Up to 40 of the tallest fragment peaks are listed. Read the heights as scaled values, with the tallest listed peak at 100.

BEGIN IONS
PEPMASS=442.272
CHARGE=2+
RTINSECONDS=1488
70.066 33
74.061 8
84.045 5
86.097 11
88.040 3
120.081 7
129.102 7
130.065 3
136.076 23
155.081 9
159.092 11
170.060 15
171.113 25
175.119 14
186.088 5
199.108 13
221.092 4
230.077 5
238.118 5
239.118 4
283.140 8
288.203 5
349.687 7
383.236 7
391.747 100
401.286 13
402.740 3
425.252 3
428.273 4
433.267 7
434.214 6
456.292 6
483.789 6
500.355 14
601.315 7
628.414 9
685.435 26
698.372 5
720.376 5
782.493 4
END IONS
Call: TPGQVLLR (99%)
Mods: none | Calculated mass: 882.5287 Da | Explained intensity: 71% | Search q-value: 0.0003 | Protein match: NADP-dependent oxidoreductase domain-containing protein (PSYICH_LOCUS9637, A0A9P0CYL7) | Species: Psylliodes chrysocephalus | Neutral mass: 882.529 Da | Order not fixed by the main ion series: none
Annotated peaks: Imm-P 70.066, a1 74.061, Imm-Q-NH3 84.045, Imm-L/I 86.097, internal PG 155.081, a2 171.113, y1 175.119, internal GQ 186.088, b2 199.108, b3-H2O 238.118, internal PGQ 283.140, y2 288.203, y7-NH3^2+ 383.236, y7^2+ 391.747, y3 401.286, parent-H2O^2+ 433.267, y4 500.355, y5 628.414, y6 685.435, y7 782.493

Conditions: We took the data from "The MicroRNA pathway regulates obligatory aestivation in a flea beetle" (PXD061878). Source organism: Psylliodes chrysocephalus. Conditions of this sample: material: whole body, adult females (pool of 4). Enzyme used for proteolysis: trypsin. The instrument was Q Exactive, and the fragmentation method was HCD.